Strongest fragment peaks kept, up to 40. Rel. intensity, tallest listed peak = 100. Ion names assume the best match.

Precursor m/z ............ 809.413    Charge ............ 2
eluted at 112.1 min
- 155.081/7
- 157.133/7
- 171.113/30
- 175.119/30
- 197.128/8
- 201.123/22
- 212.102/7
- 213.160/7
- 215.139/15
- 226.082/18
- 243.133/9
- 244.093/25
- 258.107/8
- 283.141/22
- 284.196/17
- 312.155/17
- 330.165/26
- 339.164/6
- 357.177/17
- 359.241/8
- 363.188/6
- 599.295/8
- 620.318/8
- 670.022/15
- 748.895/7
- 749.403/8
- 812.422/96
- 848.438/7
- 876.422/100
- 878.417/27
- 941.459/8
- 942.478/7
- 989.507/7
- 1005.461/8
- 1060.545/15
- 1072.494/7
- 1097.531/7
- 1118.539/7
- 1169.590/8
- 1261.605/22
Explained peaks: 171.11 (b(2)), 175.12 (y(1)), 284.20 (b(3)), 312.16 (internal LTD-H2O), 330.17 (internal LTD), 359.24 (y(3)), 812.42 (y(8)-CH4SO), 876.42 (y(8)), 1005.46 (y(9)), 1118.54 (y(10))
Best candidate: AVLTDLEPGTM[Oxidation]DAIR (confidence 98%)
Mods: oxidation on M11
Theoretical neutral mass: 1616.8080 Da
Matched intensity: 49%
Observed mass: 1616.811 Da

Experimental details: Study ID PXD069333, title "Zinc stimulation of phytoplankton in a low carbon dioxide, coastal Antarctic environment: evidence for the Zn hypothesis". The digestion used trypsin. These spectra were measured on Orbitrap Fusion.